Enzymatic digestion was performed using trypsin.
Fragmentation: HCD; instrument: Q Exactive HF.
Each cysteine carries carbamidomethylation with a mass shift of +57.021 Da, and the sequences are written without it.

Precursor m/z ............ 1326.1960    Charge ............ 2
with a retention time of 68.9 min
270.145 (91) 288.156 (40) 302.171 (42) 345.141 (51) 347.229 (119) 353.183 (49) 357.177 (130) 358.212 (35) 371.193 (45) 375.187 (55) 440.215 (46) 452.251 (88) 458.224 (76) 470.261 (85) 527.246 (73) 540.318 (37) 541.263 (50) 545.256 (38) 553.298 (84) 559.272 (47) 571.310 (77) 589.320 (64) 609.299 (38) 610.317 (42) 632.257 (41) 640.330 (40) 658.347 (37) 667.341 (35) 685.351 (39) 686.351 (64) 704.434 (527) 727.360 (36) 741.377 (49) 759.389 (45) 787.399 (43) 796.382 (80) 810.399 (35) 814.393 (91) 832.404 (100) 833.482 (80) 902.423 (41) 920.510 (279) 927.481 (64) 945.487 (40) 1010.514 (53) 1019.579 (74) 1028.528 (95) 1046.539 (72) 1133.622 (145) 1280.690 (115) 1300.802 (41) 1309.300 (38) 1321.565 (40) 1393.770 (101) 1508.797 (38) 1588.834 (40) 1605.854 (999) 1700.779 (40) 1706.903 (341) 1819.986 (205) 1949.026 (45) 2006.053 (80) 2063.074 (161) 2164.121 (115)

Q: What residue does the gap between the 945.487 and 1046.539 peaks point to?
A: The gap is 101.052, which matches threonine (T), residue mass 101.048.

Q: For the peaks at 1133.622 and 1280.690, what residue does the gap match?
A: Peak-to-peak difference 147.068; matches phenylalanine (F), residue mass 147.068.

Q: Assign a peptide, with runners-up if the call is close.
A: STVSLTGGELTPDLFNVSEPFLTVK
Assignment confidence: very high, 99%
Competing matches: none

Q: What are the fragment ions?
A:
mz,ion
270.145,b3-H2O+
288.156,b3+
302.171,internal SLT
345.141,internal TGGE
347.229,y3+
357.177,b4-H2O+
358.212,internal PFL
375.187,b4+
470.261,b5-H2O+
571.310,b6-H2O+
589.320,b6+
685.351,b8-H2O+
686.351,internal PDLFNV
704.434,y6+
814.393,b9-H2O+
832.404,b9+
833.482,y7+
920.510,y8+
927.481,b10-H2O+
945.487,b10+
1019.579,y9+
1028.528,b11-H2O+
1046.539,b11+
1133.622,y10+
1280.690,y11+
1393.770,y12+
1508.797,y13+
1588.834,y14-NH3+
1605.854,y14+
1706.903,y15+
1819.986,y16+
1949.026,y17+
2006.053,y18+
2063.074,y19+
2164.121,y20+

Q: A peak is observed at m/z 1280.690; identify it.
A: m/z 1280.690 is assigned as y11+, that is, the last 11 residues (FNVSEPFLTVK), charge 1+.

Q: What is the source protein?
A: Sll0443 protein (sll0443, P74685), residues 352 to 376.

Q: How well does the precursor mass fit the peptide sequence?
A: Theoretical m/z = 1326.1944, thus error = +1.2 ppm.